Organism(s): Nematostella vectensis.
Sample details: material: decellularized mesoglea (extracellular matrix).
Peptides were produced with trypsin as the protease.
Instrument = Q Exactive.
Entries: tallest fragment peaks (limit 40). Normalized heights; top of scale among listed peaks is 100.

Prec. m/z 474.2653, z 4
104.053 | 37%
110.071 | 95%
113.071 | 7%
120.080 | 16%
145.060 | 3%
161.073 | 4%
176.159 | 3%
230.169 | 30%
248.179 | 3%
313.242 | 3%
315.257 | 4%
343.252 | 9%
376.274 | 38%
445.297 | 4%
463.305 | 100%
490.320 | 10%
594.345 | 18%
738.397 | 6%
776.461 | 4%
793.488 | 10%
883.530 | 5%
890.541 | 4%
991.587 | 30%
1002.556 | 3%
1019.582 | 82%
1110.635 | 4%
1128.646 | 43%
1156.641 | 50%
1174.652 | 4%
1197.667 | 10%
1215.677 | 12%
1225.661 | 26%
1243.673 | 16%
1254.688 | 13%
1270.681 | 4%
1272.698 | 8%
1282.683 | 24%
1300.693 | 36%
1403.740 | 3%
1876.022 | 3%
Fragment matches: 463.305 -> y(2), 110.071 -> imm H, 1019.582 -> b(6), 1156.641 -> b(7), 1128.646 -> a(7), 376.274 -> y(1), 104.053 -> imm M, 1300.693 -> b(9), 991.587 -> a(6), 230.169 -> tag ion, 1225.661 -> b(8)-H2O, 1282.683 -> b(9)-H2O, 594.345 -> y(3), 1243.673 -> b(8), 120.080 -> imm F, 1215.677 -> a(8), 793.488 -> b(4), 490.320 -> b(2), 343.252 -> b(1), 1272.698 -> a(9), 738.397 -> y(5), 890.541 -> b(5), 445.297 -> y(2)-H2O, 776.461 -> b(4)-NH3, 315.257 -> a(1), 145.060 -> internal-SG, 1002.556 -> b(6)-NH3
Leading candidate: (tmt)-LFFRPEHSGMSK(tmt)
Match probability: 0.99
Elemental formula: C81[13C]8H138N20[15N]2O21S
Monoisotopic mass: 1893.0337 Da
Error: -0.8 ppm
Matched intensity: 91%
Bonds covered: 10 of 11
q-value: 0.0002